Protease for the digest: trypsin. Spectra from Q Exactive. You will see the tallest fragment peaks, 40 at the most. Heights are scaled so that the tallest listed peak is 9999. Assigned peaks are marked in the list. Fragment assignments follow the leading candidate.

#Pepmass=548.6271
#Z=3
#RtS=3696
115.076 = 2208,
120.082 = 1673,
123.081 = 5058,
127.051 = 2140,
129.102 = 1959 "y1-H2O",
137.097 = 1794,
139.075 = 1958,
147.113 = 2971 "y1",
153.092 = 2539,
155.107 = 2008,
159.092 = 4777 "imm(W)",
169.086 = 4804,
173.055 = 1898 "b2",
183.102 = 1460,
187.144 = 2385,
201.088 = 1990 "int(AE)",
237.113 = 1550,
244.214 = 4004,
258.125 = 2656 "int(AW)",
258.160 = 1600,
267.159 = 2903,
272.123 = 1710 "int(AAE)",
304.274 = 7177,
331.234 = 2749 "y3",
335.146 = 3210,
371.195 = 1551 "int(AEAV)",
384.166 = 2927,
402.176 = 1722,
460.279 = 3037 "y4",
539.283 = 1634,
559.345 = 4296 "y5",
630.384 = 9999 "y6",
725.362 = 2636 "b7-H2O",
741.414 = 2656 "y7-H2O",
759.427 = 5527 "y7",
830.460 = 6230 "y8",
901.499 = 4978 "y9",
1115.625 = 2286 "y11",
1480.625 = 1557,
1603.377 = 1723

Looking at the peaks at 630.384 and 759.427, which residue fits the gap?
Peak-to-peak difference 129.043; matches glutamate (E), residue mass 129.043.

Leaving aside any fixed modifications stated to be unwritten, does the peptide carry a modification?
No reportable modification.

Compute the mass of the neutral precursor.
Mass (neutral) 1642.859 Da, computed as (m/z − 1.00728) × 3.

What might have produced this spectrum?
{"GDAWVTLAAEAVEALK": "99%"}

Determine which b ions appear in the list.
b2.

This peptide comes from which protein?
Uncharacterized protein (TGGT1_226660, S7W5M0), residues 1189 to 1204.